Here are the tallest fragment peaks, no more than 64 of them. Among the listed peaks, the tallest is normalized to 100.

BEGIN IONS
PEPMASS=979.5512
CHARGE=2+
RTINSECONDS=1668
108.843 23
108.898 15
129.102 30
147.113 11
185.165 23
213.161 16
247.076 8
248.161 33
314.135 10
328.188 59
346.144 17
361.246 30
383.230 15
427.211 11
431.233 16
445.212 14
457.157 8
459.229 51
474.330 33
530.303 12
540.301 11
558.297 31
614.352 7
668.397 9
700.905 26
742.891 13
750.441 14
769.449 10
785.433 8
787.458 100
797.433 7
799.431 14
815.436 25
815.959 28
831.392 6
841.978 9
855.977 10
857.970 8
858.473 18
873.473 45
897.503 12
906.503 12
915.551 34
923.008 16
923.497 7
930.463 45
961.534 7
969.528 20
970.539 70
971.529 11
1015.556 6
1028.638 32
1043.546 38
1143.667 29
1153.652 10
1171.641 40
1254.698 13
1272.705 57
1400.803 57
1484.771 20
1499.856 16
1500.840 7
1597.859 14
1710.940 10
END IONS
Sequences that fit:
1. IVDMVKEDLKPTDILTK [0.99]
Modifications: none | Monoisotopic mass: 1957.0806 Da | Precursor error: +3.7 ppm | Share of listed intensity explained: 84% | Bonds covered: 14 of 16 | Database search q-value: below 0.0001
Peaks accounted for: 129.102 = y1-H2O, 147.113 = y1, 185.165 = a2, 213.161 = b2, 247.076 = int. DM, 248.161 = y2, 314.135 = int. PTD, 328.188 = b3, 346.144 = int. VDM, 361.246 = y3, 431.233 = a4, 445.212 = int. VDMV, 459.229 = b4, 474.330 = y4, 530.303 = a5, 540.301 = int. PTDIL, 558.297 = b5, 700.905 = y12++, 742.891 = b13++, 750.441 = y13++, 769.449 = y7-H2O, 787.458 = y7, 799.431 = b14++, 815.436 = b7, 815.959 = y14++, 855.977 = b15++, 873.473 = y15++, 906.503 = b16++, 915.551 = y8, 923.008 = y16++, 930.463 = b8, 970.539 = precursor-H2O++, 1015.556 = a9, 1028.638 = y9, 1043.546 = b9, 1143.667 = y10, 1171.641 = b10, 1254.698 = y11-H2O, 1272.705 = y11, 1400.803 = y12, 1484.771 = b13, 1597.859 = b14, 1710.940 = b15

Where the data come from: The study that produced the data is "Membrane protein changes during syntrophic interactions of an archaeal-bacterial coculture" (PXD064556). The study covers Nitratidesulfovibrio vulgaris str. Hildenborough and Methanococcus maripaludis S2. Sample conditions: treatment: monoculture; material: whole cells; medium: CCMA medium, anaerobic, 37 °C; time: stationary phase. Proteolytic enzyme: trypsin. Peptides were fragmented with HCD and the spectra were recorded on Orbitrap Exploris 480.